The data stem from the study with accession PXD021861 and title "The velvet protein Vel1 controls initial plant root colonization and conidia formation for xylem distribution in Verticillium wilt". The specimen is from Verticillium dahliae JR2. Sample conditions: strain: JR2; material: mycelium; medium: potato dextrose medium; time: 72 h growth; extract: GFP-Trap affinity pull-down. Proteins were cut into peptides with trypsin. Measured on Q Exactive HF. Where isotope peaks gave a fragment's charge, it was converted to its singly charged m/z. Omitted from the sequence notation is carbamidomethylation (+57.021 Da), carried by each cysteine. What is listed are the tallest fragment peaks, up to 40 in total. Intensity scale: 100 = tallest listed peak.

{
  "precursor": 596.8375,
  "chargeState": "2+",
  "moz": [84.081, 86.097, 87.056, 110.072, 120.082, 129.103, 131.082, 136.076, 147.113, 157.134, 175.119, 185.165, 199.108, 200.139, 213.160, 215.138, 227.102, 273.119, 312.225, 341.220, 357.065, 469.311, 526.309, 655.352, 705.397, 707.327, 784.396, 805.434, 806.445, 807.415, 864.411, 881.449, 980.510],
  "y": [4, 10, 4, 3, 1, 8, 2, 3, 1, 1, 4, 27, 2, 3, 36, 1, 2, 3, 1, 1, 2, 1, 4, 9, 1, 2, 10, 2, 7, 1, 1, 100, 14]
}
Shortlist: {"VIVPEETHIR": "99%"}
Chemical formula: C53H89N15O16
Mass error: -0.6 ppm
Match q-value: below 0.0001
From protein: Cytochrome c oxidase subunit 2 (cox2, Q0QJP0)
Residues: 164-173
Taxon: Verticillium dahliae
Neutral mass: 1191.660 Da
Assignments: [(881.449, "y7"), (213.160, "b2"), (185.165, "a2"), (980.510, "y8"), (86.097, "immonium L/I"), (784.396, "y6"), (655.352, "y5"), (526.309, "y4"), (175.119, "y1"), (110.072, "immonium H"), (199.108, "internal PE-CO"), (227.102, "internal PE"), (864.411, "y7-NH3"), (312.225, "b3")]